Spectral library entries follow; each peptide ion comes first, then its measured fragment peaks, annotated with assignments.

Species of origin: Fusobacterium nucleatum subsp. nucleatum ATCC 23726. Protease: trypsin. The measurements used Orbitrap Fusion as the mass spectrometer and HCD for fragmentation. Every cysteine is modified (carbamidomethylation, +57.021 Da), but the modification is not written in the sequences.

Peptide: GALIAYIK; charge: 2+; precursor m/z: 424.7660
<peaks>
101.071 (57%) "a2"
101.087 (2%)
120.080 (7%)
129.066 (36%) "b2"
129.102 (34%) "y1-H2O"
130.067 (2%) "b2 M+1"
130.086 (23%) "y1-NH3"
136.076 (64%) "Imm-Y"
147.113 (66%) "y1"
157.134 (15%) "internal-AL-CO"
170.061 (4%)
173.422 (3%)
173.458 (6%)
185.129 (27%) "internal-AL"
185.166 (2%)
197.129 (12%)
199.181 (60%) "internal-LI-CO"
207.113 (24%) "internal-AY-CO"
214.155 (3%) "a3"
227.176 (31%) "internal-LI"
235.108 (53%) "internal-AY"
242.150 (30%) "b3"
249.161 (29%) "internal-YI-CO"
253.191 (2%)
260.198 (82%) "y2"
277.156 (7%) "internal-YI"
298.214 (37%) "internal-ALI"
303.171 (19%)
313.191 (3%)
320.199 (2%)
348.193 (73%) "internal-IAY"
390.244 (2%)
416.256 (3%) "precursor-NH3^2+"
433.282 (19%)
461.277 (15%) "internal-LIAY"
494.298 (100%) "y4"
579.331 (3%)
607.383 (54%) "y5"
607.607 (2%)
720.465 (14%) "y6"
</peaks>
Probability correct: 98%

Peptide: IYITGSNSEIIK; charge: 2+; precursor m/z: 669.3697
<peaks>
129.102 (10%) "y1-H2O"
130.085 (6%) "y1-NH3"
136.075 (52%) "Imm-Y"
147.112 (13%) "y1"
173.449 (11%)
187.144 (5%) "internal-IT-CO"
199.144 (7%)
201.123 (12%)
212.104 (7%)
215.138 (7%) "internal-IT"
243.134 (5%) "internal-EI"
249.160 (100%) "a2"
260.198 (8%) "y2"
277.155 (61%) "b2"
284.090 (12%)
302.100 (12%)
341.185 (5%)
358.209 (43%)
373.281 (6%) "y3"
413.169 (7%)
461.732 (6%)
471.295 (5%)
475.187 (5%)
510.293 (5%)
558.221 (7%)
576.233 (11%)
588.269 (5%)
654.278 (5%)
661.326 (5%)
671.308 (8%)
672.294 (7%)
689.314 (15%)
710.369 (4%)
785.381 (5%)
790.429 (6%) "y7"
825.410 (5%)
847.457 (25%) "y8"
922.462 (19%)
948.505 (50%) "y9"
1061.589 (30%) "y10"
</peaks>
Probability correct: 99%